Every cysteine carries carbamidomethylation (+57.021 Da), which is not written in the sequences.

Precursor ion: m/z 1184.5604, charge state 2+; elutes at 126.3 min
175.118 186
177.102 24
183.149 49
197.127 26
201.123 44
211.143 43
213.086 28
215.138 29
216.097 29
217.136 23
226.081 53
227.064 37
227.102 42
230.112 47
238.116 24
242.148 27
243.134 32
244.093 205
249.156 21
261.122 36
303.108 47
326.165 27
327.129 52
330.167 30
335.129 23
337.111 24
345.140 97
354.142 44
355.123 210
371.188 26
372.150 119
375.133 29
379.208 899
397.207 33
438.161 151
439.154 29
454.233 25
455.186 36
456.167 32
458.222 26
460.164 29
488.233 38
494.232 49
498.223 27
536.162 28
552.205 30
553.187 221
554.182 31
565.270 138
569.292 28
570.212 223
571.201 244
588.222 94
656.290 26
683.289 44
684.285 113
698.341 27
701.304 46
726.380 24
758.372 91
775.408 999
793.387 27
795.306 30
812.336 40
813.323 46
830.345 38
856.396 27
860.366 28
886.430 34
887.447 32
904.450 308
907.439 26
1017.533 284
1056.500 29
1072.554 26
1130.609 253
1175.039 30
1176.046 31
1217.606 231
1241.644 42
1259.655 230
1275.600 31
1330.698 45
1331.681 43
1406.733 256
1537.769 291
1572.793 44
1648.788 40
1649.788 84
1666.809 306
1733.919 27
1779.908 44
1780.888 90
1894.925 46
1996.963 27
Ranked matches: {"QDQTDIEMFELLEPIADGFR at M+1": "high, 90%"}
Modified residues: none | Monoisotopic mass: 2366.1100 Da | Backbone bonds with an ion: 16 of 19 | Order not shown by the fragments: Q1-D2, P14-I15, G18-F19
Fragment assignments: 175.118 (y(1)); 183.149 (PI-CO internal); 211.143 (PI internal); 215.138 (IE-CO internal); 216.097 (a(2)); 226.081 (b(2)-H2O); 227.064 (b(2)-NH3); 227.102 (EP internal); 230.112 (QT internal); 243.134 (IE internal); 244.093 (b(2)); 327.129 (DQT-H2O internal); 330.167 (TDI internal); 345.140 (DQT internal); 354.142 (b(3)-H2O); 355.123 (b(3)-NH3); 372.150 (b(3)); 379.208 (y(3)); 397.207 (PIAD internal); 455.186 (b(4)-H2O); 456.167 (b(4)-NH3); 458.222 (QTDI internal); 460.164 (DQTD internal); 494.232 (y(4)); 565.270 (y(5)); 570.212 (b(5)-H2O); 571.201 (b(5)-NH3); 588.222 (b(5)); 683.289 (b(6)-H2O); 684.285 (b(6)-NH3); 701.304 (b(6)); 758.372 (y(7)-NH3); 775.408 (y(7)); 812.336 (b(7)-H2O); 813.323 (b(7)-NH3); 830.345 (b(7)); 886.430 (y(8)-H2O); 904.450 (y(8)); 1017.533 (y(9)); 1130.609 (y(10)); 1175.039 (p-H2O^2); 1241.644 (y(11)-H2O); 1259.655 (y(11)); 1406.733 (y(12)); 1537.769 (y(13)); 1648.788 (y(14)-H2O); 1649.788 (y(14)-NH3); 1666.809 (y(14)); 1779.908 (y(15)); 1894.925 (y(16))

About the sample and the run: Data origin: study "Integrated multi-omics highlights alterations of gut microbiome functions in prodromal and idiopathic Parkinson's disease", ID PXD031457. Fecal proteins reduced (DTT), alkylated (iodoacetamide), SP3 bead clean-up, trypsin digestion, two peptide elution fractions; nanoLC on Acclaim PepMap C18 coupled via TriVersa NanoMate to Q Exactive HF, full MS 350-1550 m/z at 120,000 resolution, label-free. The sample: organism: human gut metagenome; material: feces. Digestion of the proteins employed trypsin. The instrument was Q Exactive HF.